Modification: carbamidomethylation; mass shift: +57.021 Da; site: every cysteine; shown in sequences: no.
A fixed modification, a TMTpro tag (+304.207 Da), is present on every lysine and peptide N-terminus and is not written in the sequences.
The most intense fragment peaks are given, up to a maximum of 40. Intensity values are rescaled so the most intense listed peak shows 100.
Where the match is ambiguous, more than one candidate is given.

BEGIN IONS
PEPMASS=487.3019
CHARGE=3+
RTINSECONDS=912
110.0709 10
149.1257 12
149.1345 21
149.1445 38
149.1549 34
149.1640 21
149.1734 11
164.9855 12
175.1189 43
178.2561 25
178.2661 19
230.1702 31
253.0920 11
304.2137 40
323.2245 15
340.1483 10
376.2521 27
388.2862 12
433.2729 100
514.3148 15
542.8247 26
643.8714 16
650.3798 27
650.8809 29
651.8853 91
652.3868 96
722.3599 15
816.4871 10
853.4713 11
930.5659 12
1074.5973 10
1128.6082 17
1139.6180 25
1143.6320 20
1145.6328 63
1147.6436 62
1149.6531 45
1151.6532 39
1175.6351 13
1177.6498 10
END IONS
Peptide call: AGPPPEKR
ID confidence: high, 99%
Theoretical neutral mass: 1458.8804 Da
Share of listed intensity explained: 25%
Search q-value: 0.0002
Precursor neutral mass: 1458.884 Da
Residues the ladder does not order: P4-E6
Fragment annotation: 175.12 is y1, 304.21 is y2(2+), 376.25 is b1, 433.27 is b2, 514.31 is y6(2+), 542.82 is y7(2+), 816.49 is y4-NH3, 853.47 is b6, 930.57 is y5

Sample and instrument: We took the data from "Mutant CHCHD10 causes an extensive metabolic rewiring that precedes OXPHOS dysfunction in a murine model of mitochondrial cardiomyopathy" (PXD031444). Material from Mus musculus was analysed. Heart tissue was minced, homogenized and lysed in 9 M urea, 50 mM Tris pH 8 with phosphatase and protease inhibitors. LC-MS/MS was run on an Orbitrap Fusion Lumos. Sample conditions: material: heart. The digestion used trypsin. Acquired on Orbitrap Fusion Lumos with HCD.